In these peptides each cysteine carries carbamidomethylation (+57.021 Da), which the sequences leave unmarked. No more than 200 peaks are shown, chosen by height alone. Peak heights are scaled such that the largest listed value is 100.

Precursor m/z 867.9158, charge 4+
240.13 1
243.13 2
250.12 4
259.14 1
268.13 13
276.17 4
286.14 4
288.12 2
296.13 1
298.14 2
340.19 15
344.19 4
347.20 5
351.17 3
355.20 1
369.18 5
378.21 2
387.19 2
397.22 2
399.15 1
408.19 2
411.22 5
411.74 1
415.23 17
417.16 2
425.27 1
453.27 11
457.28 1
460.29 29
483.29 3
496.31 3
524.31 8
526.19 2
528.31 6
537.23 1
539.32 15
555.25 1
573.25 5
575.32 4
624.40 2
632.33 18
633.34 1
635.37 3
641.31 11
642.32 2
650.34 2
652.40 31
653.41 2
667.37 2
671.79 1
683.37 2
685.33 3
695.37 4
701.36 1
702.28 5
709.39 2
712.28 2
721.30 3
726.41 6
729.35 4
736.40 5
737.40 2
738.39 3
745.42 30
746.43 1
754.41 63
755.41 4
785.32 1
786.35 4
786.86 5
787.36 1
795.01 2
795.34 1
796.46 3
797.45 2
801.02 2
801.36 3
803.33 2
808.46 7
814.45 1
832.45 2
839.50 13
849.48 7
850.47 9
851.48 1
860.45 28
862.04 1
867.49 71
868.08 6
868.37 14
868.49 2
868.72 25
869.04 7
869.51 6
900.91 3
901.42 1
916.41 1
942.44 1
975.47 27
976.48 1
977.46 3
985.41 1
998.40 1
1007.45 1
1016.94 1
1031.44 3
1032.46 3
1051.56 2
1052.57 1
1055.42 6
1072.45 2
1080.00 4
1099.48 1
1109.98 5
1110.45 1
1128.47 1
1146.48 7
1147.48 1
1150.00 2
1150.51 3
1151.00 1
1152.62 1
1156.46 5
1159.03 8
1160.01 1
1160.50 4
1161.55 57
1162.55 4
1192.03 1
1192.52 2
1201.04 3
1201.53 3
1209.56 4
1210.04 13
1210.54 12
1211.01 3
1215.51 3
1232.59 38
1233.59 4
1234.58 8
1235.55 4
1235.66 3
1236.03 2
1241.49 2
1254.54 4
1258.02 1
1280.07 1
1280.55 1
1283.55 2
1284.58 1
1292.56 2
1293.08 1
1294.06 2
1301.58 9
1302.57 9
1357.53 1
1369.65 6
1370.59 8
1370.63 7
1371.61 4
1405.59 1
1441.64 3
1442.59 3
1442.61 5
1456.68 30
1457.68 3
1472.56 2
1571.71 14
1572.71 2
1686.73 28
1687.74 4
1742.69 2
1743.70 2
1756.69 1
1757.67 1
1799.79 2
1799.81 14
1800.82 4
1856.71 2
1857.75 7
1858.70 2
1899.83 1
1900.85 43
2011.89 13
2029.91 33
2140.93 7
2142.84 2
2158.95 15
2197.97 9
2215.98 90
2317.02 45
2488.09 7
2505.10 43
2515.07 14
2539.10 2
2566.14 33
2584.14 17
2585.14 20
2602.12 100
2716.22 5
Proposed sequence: SQKAPELLPSTTGEETLDDSHAWDDLGDLATR [near certain]
PTMs: none
Formula: C147H230N40O57
Calculated monoisotopic mass: 3467.6329 Da
Precursor error: +0.4 ppm
Bonds covered: 23 of 31
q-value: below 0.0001
From protein: MINDY deubiquitinase domain-containing protein (SMACR_04097, A0A8S8ZK77)
Taxon: Sordaria macrospora
Precursor neutral mass: 3467.634 Da
Order not fixed by the main ion series: S1-K3, P5-L7, S10-T11, E15-T16, G27-D28, T31-R32
Matched peaks: 2215.98: y20; 754.41: b7; 1161.55: y10; 2317.02: y21; 2505.10: y23; 1232.59: y11; 2029.91: y18; 1456.68: y13; 745.42: y7; 460.29: y4; 860.45: y8; 1686.73: y15; 975.47: y9; 2585.14: y24-H2O isotope; 632.33: y6; 2584.14: y24-H2O; 415.23: b4; 2158.95: y19; 340.19: internal PEL; 1799.81: y16; 1571.71: y14; 2011.89: y18-H2O; 268.13: internal PST-H2O; 453.27: internal PELL; 850.47: b8-NH3; 1301.58: y24++; 2197.97: y20-H2O; 2488.09: y23-NH3; 849.48: b8-H2O; 2140.93: y19-H2O; 726.41: a7; 1369.65: y12; 573.25: internal PSTTGE; 347.20: y3; 411.22: internal APEL; 736.40: b7-H2O; 755.41: b7 isotope; 1162.55: y10 isotope; 1800.82: y16 isotope; 344.19: b3; 286.14: internal PST; 1233.59: y11 isotope; 1687.74: y15 isotope; 276.17: y2; 1235.66: b12-H2O; 1457.68: y13 isotope; 685.33: y12++; 1572.71: y14 isotope; 397.22: b4-H2O; 387.19: internal PSTT; 298.14: internal APE; 737.40: b7-H2O isotope; 1292.56: y24-H2O++; 288.12: internal TGE; 417.16: internal TGEE; 243.13: internal EL; 1152.62: b11; 976.48: y9 isotope; 633.34: y6 isotope; 296.13: internal SHA; 1293.08: y24-H2O++ isotope; 259.14: y2-NH3; 746.43: y7 isotope; 1099.48: y20-H2O++

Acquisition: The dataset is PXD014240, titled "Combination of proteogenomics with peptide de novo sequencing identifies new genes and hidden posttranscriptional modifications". Sample source (organism): Sordaria macrospora. Recorded for this sample: strain: R19027 (wild type); genotype: wild type; genome: PRJNA391581; material: mycelium; time: 7 days; medium: BMM liquid medium; method: trypsin digestion, pH 8. Digestion: trypsin.